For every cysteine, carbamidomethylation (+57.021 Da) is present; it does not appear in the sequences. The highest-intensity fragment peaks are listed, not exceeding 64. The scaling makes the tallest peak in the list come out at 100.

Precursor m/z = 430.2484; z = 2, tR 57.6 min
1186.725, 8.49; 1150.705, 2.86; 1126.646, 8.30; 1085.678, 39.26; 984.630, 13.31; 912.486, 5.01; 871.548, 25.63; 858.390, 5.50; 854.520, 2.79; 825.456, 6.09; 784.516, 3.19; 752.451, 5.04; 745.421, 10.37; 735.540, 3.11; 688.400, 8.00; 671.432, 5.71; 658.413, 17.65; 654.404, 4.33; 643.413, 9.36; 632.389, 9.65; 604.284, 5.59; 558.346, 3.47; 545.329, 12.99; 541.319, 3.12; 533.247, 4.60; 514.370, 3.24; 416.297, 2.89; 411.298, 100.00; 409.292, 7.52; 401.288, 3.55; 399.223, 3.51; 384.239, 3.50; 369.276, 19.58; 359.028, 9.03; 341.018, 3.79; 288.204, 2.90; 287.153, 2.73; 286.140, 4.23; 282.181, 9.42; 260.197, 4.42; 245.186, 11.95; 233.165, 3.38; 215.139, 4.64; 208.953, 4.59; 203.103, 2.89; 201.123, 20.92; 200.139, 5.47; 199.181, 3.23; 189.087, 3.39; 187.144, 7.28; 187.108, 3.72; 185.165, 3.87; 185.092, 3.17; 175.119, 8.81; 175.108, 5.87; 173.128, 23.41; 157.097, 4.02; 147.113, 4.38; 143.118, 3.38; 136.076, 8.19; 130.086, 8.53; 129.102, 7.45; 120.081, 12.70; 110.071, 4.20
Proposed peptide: SELELLR
Assignment confidence: low, 55%
Other candidates: EESLLLR, very low, 20%
Labelled peaks (first sequence): 175.119 [y1]; 288.204 [y2]; 401.288 [y3]; 643.413 [y5]; 189.087 [a2]

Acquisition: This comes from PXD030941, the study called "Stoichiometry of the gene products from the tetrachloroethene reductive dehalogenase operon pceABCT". The proteins were cleaved with trypsin. Run on Orbitrap Exploris 480.